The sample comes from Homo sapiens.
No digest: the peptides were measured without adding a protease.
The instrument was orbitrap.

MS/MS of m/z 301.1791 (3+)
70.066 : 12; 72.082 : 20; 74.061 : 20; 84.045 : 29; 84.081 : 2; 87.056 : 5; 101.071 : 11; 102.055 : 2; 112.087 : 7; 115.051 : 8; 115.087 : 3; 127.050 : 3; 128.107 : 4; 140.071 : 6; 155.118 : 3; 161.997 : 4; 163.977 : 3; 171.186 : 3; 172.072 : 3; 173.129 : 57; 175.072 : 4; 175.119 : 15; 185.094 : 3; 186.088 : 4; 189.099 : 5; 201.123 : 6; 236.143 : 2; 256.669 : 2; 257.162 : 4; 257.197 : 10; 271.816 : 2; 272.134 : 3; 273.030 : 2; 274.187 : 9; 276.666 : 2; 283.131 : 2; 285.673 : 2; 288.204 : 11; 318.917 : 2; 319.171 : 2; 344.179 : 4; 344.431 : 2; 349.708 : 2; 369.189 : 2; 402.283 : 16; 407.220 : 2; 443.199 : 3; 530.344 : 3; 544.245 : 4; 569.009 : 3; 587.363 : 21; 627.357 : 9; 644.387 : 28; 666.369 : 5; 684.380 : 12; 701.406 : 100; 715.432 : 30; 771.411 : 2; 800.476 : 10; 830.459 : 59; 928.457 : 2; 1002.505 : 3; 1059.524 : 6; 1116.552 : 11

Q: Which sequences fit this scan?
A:
1. TVGGGQKVR [very strong]

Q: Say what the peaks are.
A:
175.119	y1
274.187	y2
402.283	y3
530.344	y4
587.363	y5
644.387	y6
701.406	y7
800.476	y8
201.123	b2
257.162	y2-NH3
285.673	y5-NH3++
627.357	y6-NH3
684.380	y7-NH3
74.061	a1
173.129	a2
87.056	int. GG-CO
115.051	int. GG
172.072	int. GGG
186.088	int. GQ
72.082	imm. V
84.045	imm. Q-NH3
84.081	imm. K-NH3
101.071	imm. Q
112.087	imm. R-NH3

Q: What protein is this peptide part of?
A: Multifunctional procollagen lysine hydroxylase and glycosyltransferase LH3 (PLOD3, O60568), residues 83 to 91.

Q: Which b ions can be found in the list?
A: b2.

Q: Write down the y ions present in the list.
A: y1, y2, y3, y4, y5, y6, y7 and y8.

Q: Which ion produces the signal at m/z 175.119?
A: That peak, m/z 175.119, is y1: the last residue (R), charge 1+.